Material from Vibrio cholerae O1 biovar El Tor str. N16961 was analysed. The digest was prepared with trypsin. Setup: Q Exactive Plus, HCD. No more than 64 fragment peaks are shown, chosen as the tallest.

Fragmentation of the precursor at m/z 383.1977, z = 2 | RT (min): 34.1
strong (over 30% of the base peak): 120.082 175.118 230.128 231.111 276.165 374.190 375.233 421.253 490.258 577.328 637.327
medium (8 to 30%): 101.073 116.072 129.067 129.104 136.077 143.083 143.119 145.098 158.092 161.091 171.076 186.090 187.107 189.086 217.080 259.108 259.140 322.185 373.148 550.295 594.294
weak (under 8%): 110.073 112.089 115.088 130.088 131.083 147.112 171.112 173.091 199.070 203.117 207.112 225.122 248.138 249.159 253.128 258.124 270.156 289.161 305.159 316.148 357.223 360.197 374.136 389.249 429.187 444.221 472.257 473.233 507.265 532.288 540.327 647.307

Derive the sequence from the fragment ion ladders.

With a charge of 2+, the precursor at m/z 383.1977 amounts to 764.381 Da as a neutral molecule.

Starting from water plus a proton (19.018), the y series reads from the C-terminus:
y1 175.118: +156.100 = R
y2 322.185: +147.067 = F
y3 421.253: +99.068 = V
y4 550.295: +129.042 = E
y5 637.327: +87.032 = S
Between the last y ion and the whole peptide (MH+): 128.06 = a gap that fits Q, or A + G (order open)

Reading, N- to C-terminus: [128.06 Da]SEVFR (unresolved stretches are given as masses).

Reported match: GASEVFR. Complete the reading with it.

128.06 = GA (calculated 128.059)
The whole peptide comes to 764.382 Da, against 764.381 measured.

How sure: 98%
What each peak is: 175.118 y1 +R | 322.185 y2 +F | 421.253 y3 +V | 550.295 y4 +E | 637.327 y5 +S | 129.067 b2 +GA | 158.092 y1-NH3 | 305.159 y2-NH3 | 532.288 y4-H2O | 101.073 a2 | 374.190 precursor-H2O++ | 316.148 int. SEV | 120.082 F immonium